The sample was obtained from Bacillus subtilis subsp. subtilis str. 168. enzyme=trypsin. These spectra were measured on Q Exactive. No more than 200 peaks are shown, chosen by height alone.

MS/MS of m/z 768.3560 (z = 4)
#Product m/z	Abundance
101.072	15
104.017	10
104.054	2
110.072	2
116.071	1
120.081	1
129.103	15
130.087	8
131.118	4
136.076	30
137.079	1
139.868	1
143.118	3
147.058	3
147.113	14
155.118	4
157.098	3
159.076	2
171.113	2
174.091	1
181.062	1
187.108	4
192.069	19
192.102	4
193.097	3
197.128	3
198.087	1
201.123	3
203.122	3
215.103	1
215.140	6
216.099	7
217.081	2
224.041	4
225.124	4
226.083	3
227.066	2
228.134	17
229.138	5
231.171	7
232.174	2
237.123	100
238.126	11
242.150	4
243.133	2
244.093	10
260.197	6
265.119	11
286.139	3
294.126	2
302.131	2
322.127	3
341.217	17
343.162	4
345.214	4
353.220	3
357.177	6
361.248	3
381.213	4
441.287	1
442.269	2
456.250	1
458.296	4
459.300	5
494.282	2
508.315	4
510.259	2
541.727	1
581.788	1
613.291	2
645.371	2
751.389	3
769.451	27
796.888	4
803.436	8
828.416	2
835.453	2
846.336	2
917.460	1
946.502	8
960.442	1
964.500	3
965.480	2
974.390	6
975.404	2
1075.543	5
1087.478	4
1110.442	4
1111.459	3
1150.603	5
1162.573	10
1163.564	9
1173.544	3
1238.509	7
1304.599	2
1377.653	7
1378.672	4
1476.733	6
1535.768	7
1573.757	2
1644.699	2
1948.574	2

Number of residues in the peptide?
27 residues.

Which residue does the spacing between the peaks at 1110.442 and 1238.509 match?
Observed difference: 128.067. Matching residue: glutamine (Q). Residue mass: 128.059.

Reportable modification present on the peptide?
Yes, the following: methylation on E20.

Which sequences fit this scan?
TYGTGTHNDYQLQDVSQSEE[Methyl]GTHFTIK 85%

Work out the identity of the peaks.
237.123: a2, 136.076: imm(Y), 129.103: y1-H2O, 101.072: imm(Q), 147.113: y1, 238.126: a2 iso1, 265.119: b2, 244.093: internal-QD, 1162.573: y10, 946.502: y8, 130.087: y1-NH3, 803.436: y7, 1238.509: b11, 216.099: internal-SQ, 1377.653: y12, 1476.733: y13, 357.177: internal-LQD, 215.140: internal-TI, 260.197: y2, 1075.543: y9, 242.150: internal-QL, 187.108: internal-VS, 1110.442: b10, 508.315: y4, 343.162: internal-QDV, 197.128: internal-TI-H2O, 361.248: y3, 110.072: imm(H), 217.081: internal-SE, 645.371: y5, 159.076: internal-GT, 1573.757: y14-H2O, 215.103: internal-DV, 120.081: imm(F), 581.788: y10++, 198.087: internal-SQ-H2O, 137.079: imm(Y) iso1

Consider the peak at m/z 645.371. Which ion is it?
The m/z 645.371 peak is y5, meaning the last 5 residues (HFTIK), charge 1+.